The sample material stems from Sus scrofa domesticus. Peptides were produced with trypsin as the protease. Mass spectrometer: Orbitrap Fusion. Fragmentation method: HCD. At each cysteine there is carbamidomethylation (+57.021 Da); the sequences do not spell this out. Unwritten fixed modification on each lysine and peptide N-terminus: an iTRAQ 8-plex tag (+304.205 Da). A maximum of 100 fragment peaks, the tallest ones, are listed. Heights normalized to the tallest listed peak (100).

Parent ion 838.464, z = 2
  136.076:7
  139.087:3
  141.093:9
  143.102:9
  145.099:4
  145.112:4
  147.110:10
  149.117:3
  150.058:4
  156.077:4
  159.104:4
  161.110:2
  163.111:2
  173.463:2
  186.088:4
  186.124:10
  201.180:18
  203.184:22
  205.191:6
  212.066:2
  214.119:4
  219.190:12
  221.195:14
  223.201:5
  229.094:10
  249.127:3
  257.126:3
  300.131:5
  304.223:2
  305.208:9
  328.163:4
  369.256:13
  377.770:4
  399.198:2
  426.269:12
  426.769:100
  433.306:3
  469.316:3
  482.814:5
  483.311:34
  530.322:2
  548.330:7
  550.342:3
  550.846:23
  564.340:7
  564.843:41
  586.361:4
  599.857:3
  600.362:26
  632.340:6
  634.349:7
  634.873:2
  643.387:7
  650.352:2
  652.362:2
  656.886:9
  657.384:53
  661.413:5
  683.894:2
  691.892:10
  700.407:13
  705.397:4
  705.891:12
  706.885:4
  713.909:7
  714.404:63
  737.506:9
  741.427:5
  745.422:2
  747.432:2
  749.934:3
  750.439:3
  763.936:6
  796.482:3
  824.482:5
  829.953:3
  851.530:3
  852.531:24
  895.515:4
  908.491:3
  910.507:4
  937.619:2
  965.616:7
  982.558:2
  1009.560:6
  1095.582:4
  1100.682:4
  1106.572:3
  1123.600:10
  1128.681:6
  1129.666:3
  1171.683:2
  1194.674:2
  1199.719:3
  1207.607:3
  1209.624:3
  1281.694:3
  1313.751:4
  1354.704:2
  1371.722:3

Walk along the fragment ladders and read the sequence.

Precursor m/z 838.464 at 2+ works out to 1674.913 Da neutral mass.

b-ion ladder, read starting at the N-terminus, from a single proton (1.007):
b1 737.506: +736.499 = K(+304.21) with the terminal +304.21
b2 852.531: +115.025 = D
b3 965.616: +113.085 = L/I
b4 1128.681: +163.065 = Y
b5 1199.719: +71.038 = A
b6 1313.751: +114.032 = N
End of the b ladder to MH+ - H2O: 344.16 = residues left unassigned

Reading, N- to C-terminus: KDLYAN(344.16 Da) (unresolved stretches are given as masses). Any L could be I.

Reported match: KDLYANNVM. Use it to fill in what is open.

NVM accounts for the 344.16 gap (calc. 344.152).
Total: 1674.922 Da calculated, 1674.913 Da from the precursor.

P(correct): 99%
Interpreted peaks:
136.08  imm Y
150.06  y1
249.13  y2
305.21  cleaved tag
399.20  int. ANNV
564.84  b4(2+)
600.36  b5(2+)
657.38  b6(2+)
705.40  b7-H2O(2+)
705.89  b7-NH3(2+)
714.40  b7(2+)
737.51  b1
763.94  b8(2+)
829.95  parent-NH3(2+)
852.53  b2
937.62  a3
965.62  b3
1100.68  a4
1128.68  b4
1199.72  b5
1313.75  b6